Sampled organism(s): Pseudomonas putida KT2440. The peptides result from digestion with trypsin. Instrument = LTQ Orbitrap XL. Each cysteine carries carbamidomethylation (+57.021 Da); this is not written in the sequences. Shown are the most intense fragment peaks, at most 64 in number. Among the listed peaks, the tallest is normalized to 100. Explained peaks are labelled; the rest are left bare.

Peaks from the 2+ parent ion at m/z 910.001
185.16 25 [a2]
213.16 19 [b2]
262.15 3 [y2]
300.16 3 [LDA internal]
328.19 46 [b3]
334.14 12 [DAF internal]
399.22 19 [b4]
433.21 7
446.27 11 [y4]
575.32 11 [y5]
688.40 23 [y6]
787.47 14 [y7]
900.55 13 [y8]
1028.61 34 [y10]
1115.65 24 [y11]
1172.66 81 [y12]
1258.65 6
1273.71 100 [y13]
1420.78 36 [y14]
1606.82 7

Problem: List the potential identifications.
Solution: VLDAFTGSGALVLEALSR [0.99]

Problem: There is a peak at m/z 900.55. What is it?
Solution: The identity of the m/z 900.55 peak is y8: the last 8 residues (LVLEALSR), charge 1+.

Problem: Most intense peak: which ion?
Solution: That peak, m/z 1273.71, is y13: the last 13 residues (TGSGALVLEALSR), charge 1+.

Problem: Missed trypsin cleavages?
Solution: None were missed.

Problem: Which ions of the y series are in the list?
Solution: y2, y4, y5, y6, y7, y8, y10, y11, y12, y13 and y14.